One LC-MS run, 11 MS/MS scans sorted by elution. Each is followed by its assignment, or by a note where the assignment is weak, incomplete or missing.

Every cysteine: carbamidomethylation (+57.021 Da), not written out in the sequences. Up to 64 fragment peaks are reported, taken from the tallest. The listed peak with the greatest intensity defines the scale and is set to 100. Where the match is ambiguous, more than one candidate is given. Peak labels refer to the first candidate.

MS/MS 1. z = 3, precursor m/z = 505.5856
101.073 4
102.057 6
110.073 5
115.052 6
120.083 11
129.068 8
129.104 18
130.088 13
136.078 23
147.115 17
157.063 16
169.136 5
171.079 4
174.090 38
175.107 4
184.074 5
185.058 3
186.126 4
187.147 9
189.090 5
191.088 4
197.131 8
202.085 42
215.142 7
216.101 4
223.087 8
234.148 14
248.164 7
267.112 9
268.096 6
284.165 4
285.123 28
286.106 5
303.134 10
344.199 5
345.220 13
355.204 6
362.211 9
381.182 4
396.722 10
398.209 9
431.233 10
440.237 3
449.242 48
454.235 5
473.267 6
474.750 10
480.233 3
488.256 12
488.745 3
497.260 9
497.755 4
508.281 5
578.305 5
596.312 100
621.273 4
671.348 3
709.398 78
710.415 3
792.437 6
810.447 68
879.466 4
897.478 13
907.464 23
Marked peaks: imm E at 102.057 | y1-H2O at 129.104 | y1-NH3 at 130.088 | imm Y at 136.078 | y1 at 147.115 | a2 at 175.107 | y2 at 248.164 | y3 at 345.220 | y4 at 508.281 | y5 at 671.348
Putative peptide: TTGKEYYYYPTK picked at isotope +1, probability 0.85
Formula: C72H100N14O22; Calculated mass: 1512.7137 Da; Order taken from the database: T1-Y7

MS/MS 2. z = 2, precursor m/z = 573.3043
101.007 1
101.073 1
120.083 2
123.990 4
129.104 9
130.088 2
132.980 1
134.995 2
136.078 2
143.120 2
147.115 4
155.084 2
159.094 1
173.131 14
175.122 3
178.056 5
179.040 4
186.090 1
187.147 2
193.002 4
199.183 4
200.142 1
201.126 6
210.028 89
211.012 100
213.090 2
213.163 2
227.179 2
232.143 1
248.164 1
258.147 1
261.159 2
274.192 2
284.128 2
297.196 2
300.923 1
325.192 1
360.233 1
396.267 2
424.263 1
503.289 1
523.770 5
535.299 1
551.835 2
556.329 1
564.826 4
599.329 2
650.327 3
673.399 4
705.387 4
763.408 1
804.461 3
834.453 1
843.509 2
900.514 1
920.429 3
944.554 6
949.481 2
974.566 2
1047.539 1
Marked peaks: y1-H2O at 129.104 | y1-NH3 at 130.088 | y1 at 147.115 | y10^2 at 523.770 | y5 at 535.299 | y6 at 650.327 | y7 at 763.408 | y8 at 834.453 | y9 at 949.481
Putative peptide: VPDAIN[+0.9840]GVTMK, probability 0.90
Formula: C49H84N12O17S; Calculated mass: 1144.5798 Da; Precursor error: +12.4 ppm; Order taken from the database: G7-M10

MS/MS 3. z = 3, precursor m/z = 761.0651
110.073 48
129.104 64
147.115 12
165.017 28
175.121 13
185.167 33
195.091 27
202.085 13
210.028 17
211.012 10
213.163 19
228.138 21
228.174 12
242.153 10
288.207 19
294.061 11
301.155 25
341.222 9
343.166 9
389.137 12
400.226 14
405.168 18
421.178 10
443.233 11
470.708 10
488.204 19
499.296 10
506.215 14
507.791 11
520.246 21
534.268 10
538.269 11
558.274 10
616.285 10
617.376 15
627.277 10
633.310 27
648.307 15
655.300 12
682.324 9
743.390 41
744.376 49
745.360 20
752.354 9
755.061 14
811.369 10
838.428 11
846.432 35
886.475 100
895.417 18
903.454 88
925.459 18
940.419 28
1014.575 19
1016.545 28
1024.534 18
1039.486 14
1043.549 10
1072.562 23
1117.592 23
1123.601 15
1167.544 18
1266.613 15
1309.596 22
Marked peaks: imm H at 110.073 | y1 at 175.121 | b2 at 195.091 | internal-GGS at 202.085 | y2 at 288.207 | y3-NH3 at 400.226 | b9^2 at 470.708 | y4-NH3 at 499.296 | y9^2 at 507.791 | b10^2 at 520.246 | y5 at 617.376 | b7 at 682.324 | precursor-NH3^3 at 755.061 | b8 at 811.369 | y8 at 886.475 | b9 at 940.419 | y9 at 1014.575 | b10 at 1039.486 | y19^2 at 1043.549 | b11 at 1167.544 | b12 at 1266.613
Putative peptide: HGGSLTEEEVQVKPGDTVELR picked at isotope +1, probability 0.99
Formula: C96H158N28O36; Calculated mass: 2279.1394 Da; Order taken from the database: H1-G2, G3-E7, P14-D16, T17-E19

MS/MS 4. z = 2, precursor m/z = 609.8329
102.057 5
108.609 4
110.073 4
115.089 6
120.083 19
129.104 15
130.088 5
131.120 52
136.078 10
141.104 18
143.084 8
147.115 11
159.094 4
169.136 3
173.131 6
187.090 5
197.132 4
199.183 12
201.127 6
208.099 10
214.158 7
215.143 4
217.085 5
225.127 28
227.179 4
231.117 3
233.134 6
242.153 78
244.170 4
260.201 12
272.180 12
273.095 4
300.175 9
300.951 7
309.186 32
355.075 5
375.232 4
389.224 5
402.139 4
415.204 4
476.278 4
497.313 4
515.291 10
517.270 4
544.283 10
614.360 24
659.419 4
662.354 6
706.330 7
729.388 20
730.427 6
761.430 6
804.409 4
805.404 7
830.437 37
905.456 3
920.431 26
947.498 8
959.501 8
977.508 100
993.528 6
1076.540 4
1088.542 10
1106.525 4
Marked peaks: imm F at 120.083 | y1-H2O at 129.104 | y1-NH3 at 130.088 | y1 at 147.115 | internal-TI-H2O at 197.132 | a2 at 214.158 | internal-TI at 215.143 | internal-TD at 217.085 | b2-NH3 at 225.127 | b2 at 242.153 | y2 at 260.201 | b3 at 389.224 | y5 at 515.291 | y10-H2O^2 at 544.283 | y6 at 614.360 | y7 at 729.388 | y8 at 830.437 | y9-H2O at 959.501 | y9 at 977.508 | y10-NH3 at 1088.542
Putative peptide: LQFTDVN[-17.0265]GTIK, probability 0.70

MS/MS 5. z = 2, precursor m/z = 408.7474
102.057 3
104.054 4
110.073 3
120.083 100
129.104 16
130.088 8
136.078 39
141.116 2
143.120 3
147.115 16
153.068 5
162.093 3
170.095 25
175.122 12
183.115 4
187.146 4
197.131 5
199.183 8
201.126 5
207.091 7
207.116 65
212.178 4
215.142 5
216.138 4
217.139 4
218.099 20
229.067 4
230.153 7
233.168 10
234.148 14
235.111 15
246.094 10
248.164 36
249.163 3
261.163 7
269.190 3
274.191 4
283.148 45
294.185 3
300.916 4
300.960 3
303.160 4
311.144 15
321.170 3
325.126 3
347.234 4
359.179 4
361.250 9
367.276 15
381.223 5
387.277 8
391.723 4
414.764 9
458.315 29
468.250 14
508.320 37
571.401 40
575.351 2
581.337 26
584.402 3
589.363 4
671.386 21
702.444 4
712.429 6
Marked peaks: imm M at 104.054 | y1 at 175.122 | a2 at 218.099 | b2-NH3 at 229.067 | b2 at 246.094 | y2 at 274.191 | b3 at 359.179 | y3 at 387.277 | y4 at 458.315 | y5 at 571.401 | y6 at 702.444
Putative peptide: NMLALVR, probability 0.99
Formula: C35H65N11O9S; Calculated mass: 815.4687 Da; Precursor error: +14.1 ppm; Specificity: one end was not made by the enzyme; Order taken from the database: none

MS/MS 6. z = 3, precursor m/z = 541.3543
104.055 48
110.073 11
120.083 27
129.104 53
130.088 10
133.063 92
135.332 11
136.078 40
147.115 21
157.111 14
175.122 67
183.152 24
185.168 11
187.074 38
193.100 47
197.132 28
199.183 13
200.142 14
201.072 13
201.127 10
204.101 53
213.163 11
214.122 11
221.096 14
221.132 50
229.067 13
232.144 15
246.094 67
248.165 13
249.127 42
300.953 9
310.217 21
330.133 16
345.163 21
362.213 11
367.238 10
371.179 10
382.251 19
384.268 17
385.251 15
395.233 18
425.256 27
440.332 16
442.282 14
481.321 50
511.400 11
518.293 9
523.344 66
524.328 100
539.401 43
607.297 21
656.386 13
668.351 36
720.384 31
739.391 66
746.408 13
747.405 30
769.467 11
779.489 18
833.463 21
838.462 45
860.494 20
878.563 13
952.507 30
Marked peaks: y1 at 133.063 | y2-NH3 at 187.074 | y2 at 204.101 | b6-NH3^2 at 310.217 | b7-NH3^2 at 367.238 | b4 at 440.332 | a5 at 511.400 | b5 at 539.401
Putative peptide: KVIVVPNKLVNIVAN picked at isotope +2, probability 0.55

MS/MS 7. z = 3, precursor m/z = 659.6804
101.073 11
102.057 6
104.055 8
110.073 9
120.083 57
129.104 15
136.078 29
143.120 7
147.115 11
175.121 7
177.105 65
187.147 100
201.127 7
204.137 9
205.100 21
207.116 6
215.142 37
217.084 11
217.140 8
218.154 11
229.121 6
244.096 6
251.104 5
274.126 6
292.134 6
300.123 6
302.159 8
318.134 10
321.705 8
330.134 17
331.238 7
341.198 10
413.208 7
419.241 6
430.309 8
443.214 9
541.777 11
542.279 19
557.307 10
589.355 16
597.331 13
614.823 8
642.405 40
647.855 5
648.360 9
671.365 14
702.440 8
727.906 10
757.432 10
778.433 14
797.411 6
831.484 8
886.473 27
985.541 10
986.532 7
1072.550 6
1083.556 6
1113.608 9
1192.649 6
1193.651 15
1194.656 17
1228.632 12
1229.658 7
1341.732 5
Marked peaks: imm E at 102.057 | imm F at 120.083 | y1-H2O at 129.104 | y1 at 147.115 | a2 at 177.105 | b2 at 205.100 | internal-DGA at 244.096 | b3-H2O at 274.126 | b3 at 292.134 | internal-SET-H2O at 300.123 | internal-SET at 318.134 | y5^2 at 321.705 | y10^2 at 557.307 | y11^2 at 614.823 | y5 at 642.405 | y12^2 at 671.365 | y13^2 at 727.906 | y6 at 757.432 | y14^2 at 778.433 | y7 at 886.473 | y8 at 985.541 | b11-H2O at 1072.550 | y10 at 1113.608 | y11 at 1228.632 | y12 at 1341.732
Putative peptide: GFSETLLDGAVEDPELRK picked at isotope +1, probability 0.99
Formula: C86H138N22O31; Calculated mass: 1974.9898 Da; Order taken from the database: G1-F2, G9-A10, P14-R17

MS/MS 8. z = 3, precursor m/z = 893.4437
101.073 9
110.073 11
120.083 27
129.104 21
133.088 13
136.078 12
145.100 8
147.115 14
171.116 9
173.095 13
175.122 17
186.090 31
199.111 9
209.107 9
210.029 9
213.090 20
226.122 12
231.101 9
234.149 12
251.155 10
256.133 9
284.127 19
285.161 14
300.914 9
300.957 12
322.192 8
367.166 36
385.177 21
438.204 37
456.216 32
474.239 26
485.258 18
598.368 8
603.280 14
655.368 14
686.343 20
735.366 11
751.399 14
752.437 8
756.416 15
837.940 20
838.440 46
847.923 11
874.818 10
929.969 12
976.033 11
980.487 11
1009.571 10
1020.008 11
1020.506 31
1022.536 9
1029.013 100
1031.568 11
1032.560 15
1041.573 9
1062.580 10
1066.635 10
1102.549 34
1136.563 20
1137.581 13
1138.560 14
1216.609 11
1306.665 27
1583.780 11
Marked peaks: imm Q at 101.073 | imm H at 110.073 | imm F at 120.083 | imm Y at 136.078 | internal-TA-CO at 145.100 | internal-GI at 171.116 | internal-TA at 173.095 | y1 at 175.122 | internal-PT at 199.111 | b2-H2O at 213.090 | b2 at 231.101 | b3-H2O at 284.127 | internal-GIN at 285.161 | y2 at 322.192 | b4-H2O at 385.177 | b5-H2O at 456.216 | internal-PTFQ at 474.239 | y3 at 485.258 | y5 at 655.368 | y6 at 756.416 | y15^2 at 929.969 | y16^2 at 980.487 | y17-H2O^2 at 1020.008 | y17-NH3^2 at 1020.506 | y17^2 at 1029.013 | y18^2 at 1102.549 | y9 at 1136.563 | y11 at 1306.665 | y13 at 1583.780
Putative peptide: ETATAFPTFQNYGINEHTGIYFR picked at isotope +1, probability 0.99
Formula: C123H173N31O37; Calculated mass: 2676.2609 Da; Order taken from the database: E1-T2, A3-A5, F9-Q10, N11-Y12, G13-I14, N15-H17, G19-I20

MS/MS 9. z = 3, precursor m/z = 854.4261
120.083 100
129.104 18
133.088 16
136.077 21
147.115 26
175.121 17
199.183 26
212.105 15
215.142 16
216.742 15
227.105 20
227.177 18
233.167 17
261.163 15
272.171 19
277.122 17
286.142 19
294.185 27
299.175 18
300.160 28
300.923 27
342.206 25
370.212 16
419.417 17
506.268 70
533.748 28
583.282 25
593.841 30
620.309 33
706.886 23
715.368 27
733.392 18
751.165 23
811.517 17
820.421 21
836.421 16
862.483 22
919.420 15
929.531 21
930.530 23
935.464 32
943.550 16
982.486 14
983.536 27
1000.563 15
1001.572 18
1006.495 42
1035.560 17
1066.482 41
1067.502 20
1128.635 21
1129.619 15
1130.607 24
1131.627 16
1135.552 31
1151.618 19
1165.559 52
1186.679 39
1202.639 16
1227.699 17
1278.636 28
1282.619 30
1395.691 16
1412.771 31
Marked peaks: imm F at 120.083 | y1-H2O at 129.104 | imm Y at 136.077 | y1 at 147.115 | internal-PN at 212.105 | internal-LF-CO at 233.167 | internal-LF at 261.163 | internal-FE at 277.122 | y2 at 294.185 | y4 at 506.268 | b9^2 at 533.748 | b10^2 at 583.282 | y5 at 620.309 | y6 at 733.392 | y7 at 820.421 | b8 at 919.420 | y8 at 935.464 | y9 at 1006.495 | b9 at 1066.482 | b19-H2O^2 at 1067.502 | y10 at 1135.552 | b10 at 1165.559 | b11 at 1278.636 | y11 at 1282.619 | y12 at 1395.691
Putative peptide: YRPNAMEGFVLFEADSINPDFK picked at isotope +1, probability 0.99
Formula: C117H170N28O35S; Calculated mass: 2559.2104 Da; Order taken from the database: Y1-G8, P19-D20

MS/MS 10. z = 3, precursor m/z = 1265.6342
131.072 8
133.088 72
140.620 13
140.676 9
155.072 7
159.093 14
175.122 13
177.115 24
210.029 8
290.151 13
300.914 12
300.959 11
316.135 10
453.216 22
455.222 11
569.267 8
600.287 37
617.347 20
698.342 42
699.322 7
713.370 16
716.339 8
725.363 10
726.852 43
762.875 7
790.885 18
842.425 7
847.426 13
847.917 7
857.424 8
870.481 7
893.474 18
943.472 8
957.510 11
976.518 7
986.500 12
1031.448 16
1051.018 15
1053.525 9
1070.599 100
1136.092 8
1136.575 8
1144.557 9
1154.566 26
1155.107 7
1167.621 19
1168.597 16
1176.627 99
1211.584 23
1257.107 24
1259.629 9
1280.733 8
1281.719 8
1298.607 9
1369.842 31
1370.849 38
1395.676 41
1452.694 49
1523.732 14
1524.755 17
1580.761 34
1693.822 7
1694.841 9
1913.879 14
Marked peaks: imm W at 159.093 | y1 at 175.122 | y2 at 290.151 | internal-WE at 316.135 | y3 at 453.216 | internal-PIED at 455.222 | y9-NH3^2 at 569.267 | y4 at 600.287 | y12^2 at 698.342 | y5 at 713.370 | internal-PIEDNF at 716.339 | y13^2 at 726.852 | y15^2 at 790.885 | y6 at 842.425 | y16^2 at 847.426 | b16^2 at 893.474 | y7 at 943.472 | b9 at 957.510 | b17^2 at 986.500 | b18^2 at 1051.018 | b10 at 1070.599 | b20^2 at 1136.092 | y9 at 1154.566 | y10 at 1211.584 | precursor-NH3^3 at 1259.629 | b12 at 1280.733 | y11 at 1298.607 | y12 at 1395.676 | y13 at 1452.694 | y14 at 1523.732 | y15 at 1580.761 | y16 at 1693.822
Putative peptide: SLGLSDDRIIPIEDNFWEIGAGPSGPNTEIFYDR picked at isotope +1, probability 0.98
Formula: C170H253N43O56; Calculated mass: 3792.8271 Da; Order taken from the database: S1-I9, P11-I12, E13-F16, P26-N27

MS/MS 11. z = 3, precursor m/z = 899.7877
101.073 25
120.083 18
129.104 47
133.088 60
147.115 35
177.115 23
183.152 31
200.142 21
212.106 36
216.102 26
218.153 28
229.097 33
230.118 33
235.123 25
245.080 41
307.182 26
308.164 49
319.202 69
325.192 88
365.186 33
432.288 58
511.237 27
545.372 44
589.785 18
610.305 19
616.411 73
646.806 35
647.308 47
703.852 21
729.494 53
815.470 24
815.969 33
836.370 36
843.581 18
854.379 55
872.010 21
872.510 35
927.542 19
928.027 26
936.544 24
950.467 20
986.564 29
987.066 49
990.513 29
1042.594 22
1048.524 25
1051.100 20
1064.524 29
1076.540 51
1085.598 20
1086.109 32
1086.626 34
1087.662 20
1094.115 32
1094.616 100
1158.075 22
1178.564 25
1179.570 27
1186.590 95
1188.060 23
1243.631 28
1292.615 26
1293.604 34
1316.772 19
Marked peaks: imm F at 120.083 | y1-H2O at 129.104 | y1 at 147.115 | b2 at 212.106 | b3-H2O at 307.182 | b3-NH3 at 308.164 | b3 at 325.192 | b4-NH3 at 365.186 | y5 at 610.305 | y17^2 at 990.513 | y19^2 at 1076.540 | y20^2 at 1158.075 | y21^2 at 1186.590
Putative peptide: NPIGYGDALEEFDARLPEVFANMK picked at isotope +1, probability 0.90
Formula: C121H182N30O38S; Calculated mass: 2695.2952 Da; Order taken from the database: N1-P2, G6-D7, A8-V19, F20-M23

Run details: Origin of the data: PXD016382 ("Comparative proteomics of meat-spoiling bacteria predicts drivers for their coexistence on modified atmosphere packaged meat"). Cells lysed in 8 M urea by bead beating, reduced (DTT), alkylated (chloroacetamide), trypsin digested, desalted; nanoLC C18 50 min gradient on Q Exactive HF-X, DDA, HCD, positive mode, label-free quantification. Sample conditions: material: bacterial cells; medium: meat simulation medium; time: exponential growth phase. The protease here was trypsin. The measurements used Q Exactive HF-X as the mass spectrometer and HCD for fragmentation.